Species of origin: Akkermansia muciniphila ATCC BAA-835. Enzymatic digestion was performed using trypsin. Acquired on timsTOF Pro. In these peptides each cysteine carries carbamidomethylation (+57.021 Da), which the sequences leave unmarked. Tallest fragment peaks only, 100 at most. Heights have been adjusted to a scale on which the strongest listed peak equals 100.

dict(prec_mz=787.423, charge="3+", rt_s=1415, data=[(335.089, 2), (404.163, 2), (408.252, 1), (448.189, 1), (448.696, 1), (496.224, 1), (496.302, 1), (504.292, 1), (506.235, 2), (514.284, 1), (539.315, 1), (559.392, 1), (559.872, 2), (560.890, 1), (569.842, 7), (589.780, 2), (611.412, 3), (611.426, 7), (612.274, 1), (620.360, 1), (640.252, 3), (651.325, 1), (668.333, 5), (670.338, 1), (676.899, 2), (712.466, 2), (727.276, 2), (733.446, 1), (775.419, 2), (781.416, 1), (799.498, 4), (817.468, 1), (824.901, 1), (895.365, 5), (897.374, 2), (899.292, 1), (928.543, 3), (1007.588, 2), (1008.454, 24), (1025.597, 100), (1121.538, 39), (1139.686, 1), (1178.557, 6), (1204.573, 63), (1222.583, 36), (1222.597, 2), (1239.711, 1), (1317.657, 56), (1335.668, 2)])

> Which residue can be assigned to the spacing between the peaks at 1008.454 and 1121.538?
The peaks are 113.084 apart, matching leucine or isoleucine (L/I) with residue mass 113.084.

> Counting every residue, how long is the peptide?
22 residues.

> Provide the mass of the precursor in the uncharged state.
Computed: 2359.247 Da. Method: (m/z − 1.00728) × 3.

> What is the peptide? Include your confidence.
HAADMNSPALITLPESTPLILR, 99%

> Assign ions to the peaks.
- y5+, 611.43
- y6+, 712.47
- y7+, 799.50
- y8+, 928.54
- y9+, 1025.60
- y10++, 569.84
- y11+, 1239.71
- y11++, 620.36
- y12++, 676.90
- y13++, 733.45
- b6+, 640.25
- b7+, 727.28
- b9+, 895.37
- b9++, 448.19
- b10+, 1008.45
- b11+, 1121.54
- b12+, 1222.58
- b13+, 1335.67
- b13++, 668.33
- b16++, 824.90
- y9-H2O+, 1007.59
- y9-H2O++, 504.29
- b8-NH3++, 404.16
- b10-NH3++, 496.22
- b12-H2O+, 1204.57
- b13-H2O+, 1317.66
- precursor-H2O+++, 781.42

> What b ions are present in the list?
b6, b7, b9, b10, b11, b12, b13 and b16.

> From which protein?
TPR repeat-containing protein (Amuc_1776, B2UMN8), residues 756 to 777.

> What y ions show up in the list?
y5, y6, y7, y8, y9, y10, y11, y12 and y13.

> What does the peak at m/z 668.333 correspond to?
m/z 668.333 represents b13++, namely the first 13 residues (HAADMNSPALITL), charge 2+.